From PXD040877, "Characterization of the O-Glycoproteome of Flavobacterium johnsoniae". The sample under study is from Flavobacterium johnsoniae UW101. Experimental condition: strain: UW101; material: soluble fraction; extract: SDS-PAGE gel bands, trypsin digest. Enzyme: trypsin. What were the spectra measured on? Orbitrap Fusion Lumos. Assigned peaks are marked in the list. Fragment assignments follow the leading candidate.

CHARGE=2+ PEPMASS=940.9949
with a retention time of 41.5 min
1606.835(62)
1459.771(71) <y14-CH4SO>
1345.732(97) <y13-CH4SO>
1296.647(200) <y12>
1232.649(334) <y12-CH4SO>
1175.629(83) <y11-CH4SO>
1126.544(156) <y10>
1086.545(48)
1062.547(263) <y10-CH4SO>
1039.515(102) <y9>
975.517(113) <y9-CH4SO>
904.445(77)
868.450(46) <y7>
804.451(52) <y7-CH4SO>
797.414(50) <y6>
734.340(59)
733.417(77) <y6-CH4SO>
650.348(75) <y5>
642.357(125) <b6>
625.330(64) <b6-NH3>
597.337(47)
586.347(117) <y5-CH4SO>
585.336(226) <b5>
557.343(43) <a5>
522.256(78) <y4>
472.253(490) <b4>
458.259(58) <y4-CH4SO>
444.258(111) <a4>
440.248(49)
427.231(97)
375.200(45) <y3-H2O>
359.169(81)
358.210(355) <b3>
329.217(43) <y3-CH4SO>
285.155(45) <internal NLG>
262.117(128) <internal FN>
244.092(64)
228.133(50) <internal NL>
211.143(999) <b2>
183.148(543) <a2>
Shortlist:
1) (+26)-IAFNLGLSGNAFKEM(ox)VK: good
Calculated monoisotopic mass: 1879.9866 Da | Cleavages seen: 11 of 16 | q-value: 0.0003 | Source protein: Succinate--CoA ligase [ADP-forming] subunit beta (sucC, A5FHX8) | Position in protein: 172-188 | Stretches of unproven order: I1-A2, G9-N10, E14-K17